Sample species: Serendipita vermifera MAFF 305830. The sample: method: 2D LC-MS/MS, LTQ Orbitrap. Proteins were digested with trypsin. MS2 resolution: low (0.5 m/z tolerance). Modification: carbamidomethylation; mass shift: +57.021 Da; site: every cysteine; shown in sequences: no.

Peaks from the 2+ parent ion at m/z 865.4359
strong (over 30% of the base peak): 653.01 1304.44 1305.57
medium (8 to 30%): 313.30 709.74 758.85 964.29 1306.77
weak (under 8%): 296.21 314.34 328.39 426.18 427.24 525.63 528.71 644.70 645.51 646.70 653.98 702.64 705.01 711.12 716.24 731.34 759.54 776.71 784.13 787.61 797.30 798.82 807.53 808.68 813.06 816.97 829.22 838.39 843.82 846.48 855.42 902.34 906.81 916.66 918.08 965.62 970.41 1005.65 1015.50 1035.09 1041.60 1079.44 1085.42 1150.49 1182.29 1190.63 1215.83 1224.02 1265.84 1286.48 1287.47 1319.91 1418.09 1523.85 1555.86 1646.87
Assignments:
- y6, 716.24
- y8 +FT, 964.29
- y9 +D, 1079.44
- y10 +A, 1150.49
- y12 +PG, 1304.44
- y12 2+, 653.01
- y13 2+ +I, 709.74
- y14 2+ +V, 758.85
- b3 +NVV, 313.30
- b4 +I, 426.18
- b11, 1085.42
- y12-H2O, 1286.48
- y12-NH3, 1287.47
- b3-NH3, 296.21
- y12 M+1, 1305.57
Peptide matches:
1. NVVIPGADFTAFGEHR 0.99
Chemical formula: C78H116N22O23
Precursor error: -0.6 ppm
Share of listed intensity explained: 68%
Cleavages seen: 8 of 15
Protein: Glycoside hydrolase family 16 protein (M408DRAFT_330540, A0A0C3B588)
Protein positions: 187-202
Species: Serendipita vermifera
Residues the ladder does not order: N1-V2, P5-G6, F9-T10, F12-R16